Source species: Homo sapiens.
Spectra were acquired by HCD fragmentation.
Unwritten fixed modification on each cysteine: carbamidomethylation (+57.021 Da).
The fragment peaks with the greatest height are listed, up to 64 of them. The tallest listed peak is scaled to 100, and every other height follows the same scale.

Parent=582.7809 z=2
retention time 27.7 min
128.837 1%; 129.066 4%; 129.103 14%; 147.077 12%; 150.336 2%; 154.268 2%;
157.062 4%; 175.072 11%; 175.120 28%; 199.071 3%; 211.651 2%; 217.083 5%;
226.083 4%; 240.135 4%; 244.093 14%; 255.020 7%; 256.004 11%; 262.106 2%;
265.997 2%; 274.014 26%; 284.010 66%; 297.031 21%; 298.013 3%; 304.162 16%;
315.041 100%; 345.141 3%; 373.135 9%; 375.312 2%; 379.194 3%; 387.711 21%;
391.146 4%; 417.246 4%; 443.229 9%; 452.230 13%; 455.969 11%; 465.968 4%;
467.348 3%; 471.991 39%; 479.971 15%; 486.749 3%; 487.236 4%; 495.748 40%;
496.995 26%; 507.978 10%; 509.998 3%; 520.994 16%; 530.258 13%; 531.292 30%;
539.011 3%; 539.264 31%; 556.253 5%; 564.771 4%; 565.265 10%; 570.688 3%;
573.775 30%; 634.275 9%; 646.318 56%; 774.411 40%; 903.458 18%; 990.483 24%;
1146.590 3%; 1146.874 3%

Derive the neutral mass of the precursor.
In daltons, 1163.547, from (m/z − 1.00728) × 2.

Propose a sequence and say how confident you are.
SSSEKDNIER
Confidence: 0.99

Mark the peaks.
{"y1": 175.12, "y2": 304.16, "y3": 417.25, "y4": 531.29, "y5": 646.32, "y6": 774.41, "y6 2+": 387.71, "y7": 903.46, "y7 2+": 452.23, "y8": 990.48, "y8 2+": 495.75, "y9 2+": 539.26, "b2": 175.07, "b3": 262.11, "b4": 391.15, "b6": 634.28, "y6-NH3 2+": 379.19, "y7-H2O 2+": 443.23, "y8-H2O 2+": 486.75, "y8-NH3 2+": 487.24, "y9-H2O 2+": 530.26, "b2-H2O": 157.06, "b3-H2O": 244.09, "b4-H2O": 373.14, "a2": 147.08, "prec-H2O 2+": 573.78, "int. SE-H2O": 199.07, "int. SE": 217.08}